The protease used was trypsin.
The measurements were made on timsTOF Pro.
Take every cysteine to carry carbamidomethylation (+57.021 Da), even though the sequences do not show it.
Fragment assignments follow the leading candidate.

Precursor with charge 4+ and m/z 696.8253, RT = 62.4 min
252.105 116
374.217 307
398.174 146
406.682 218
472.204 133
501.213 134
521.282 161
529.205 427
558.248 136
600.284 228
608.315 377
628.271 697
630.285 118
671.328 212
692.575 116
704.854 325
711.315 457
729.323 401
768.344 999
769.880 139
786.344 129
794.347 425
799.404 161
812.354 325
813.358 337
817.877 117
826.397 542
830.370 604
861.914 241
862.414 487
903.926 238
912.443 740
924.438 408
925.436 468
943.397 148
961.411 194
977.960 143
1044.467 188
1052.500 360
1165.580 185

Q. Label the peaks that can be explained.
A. 374.22 -> y3 +AQR, 521.28 -> y4 +F, 608.32 -> y5 +S, 768.34 -> y6 +C, 924.44 -> y8 +GV, 1052.50 -> y9 +Q, 1165.58 -> y10 +I, 704.85 -> y12²⁺ +DK, 826.40 -> y14²⁺ +NE, 861.91 -> y15²⁺ +A, 912.44 -> y16²⁺ +T, 977.96 -> y17²⁺ +M, 529.21 -> b4, 628.27 -> b5 +V, 729.32 -> b6 +T, 830.37 -> b7 +T, 961.41 -> b8 +M, 817.88 -> y14-NH3²⁺, 903.93 -> y16-NH3²⁺, 711.32 -> b6-H2O, 812.35 -> b7-H2O, 406.68 -> b7-H2O²⁺, 943.40 -> b8-H2O, 472.20 -> b8-H2O²⁺, 558.25 -> b10-H2O²⁺, 501.21 -> a4, 692.58 -> p-NH3⁴⁺, 813.36 -> b7-H2O M+1, 862.41 -> y15²⁺ M+1, 925.44 -> y8 M+1

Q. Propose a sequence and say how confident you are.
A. HEDFVTTMTANEDKIQGVCSFAQR - confident, 99%

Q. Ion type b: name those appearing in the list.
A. b4, b5, b6, b7 and b8.

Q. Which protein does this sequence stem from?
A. Spectrin beta chain (EDS130_LOCUS23648, A0A814U5V8, Adineta ricciae), residues 1247 to 1270 (other genes whose proteins hold it: 17).

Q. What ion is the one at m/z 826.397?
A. m/z 826.397, ion y14²⁺, the last 14 residues (NEDKIQGVCSFAQR), charge 2+.

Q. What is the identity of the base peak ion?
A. m/z 768.344 represents y6, namely the last 6 residues (CSFAQR), charge 1+.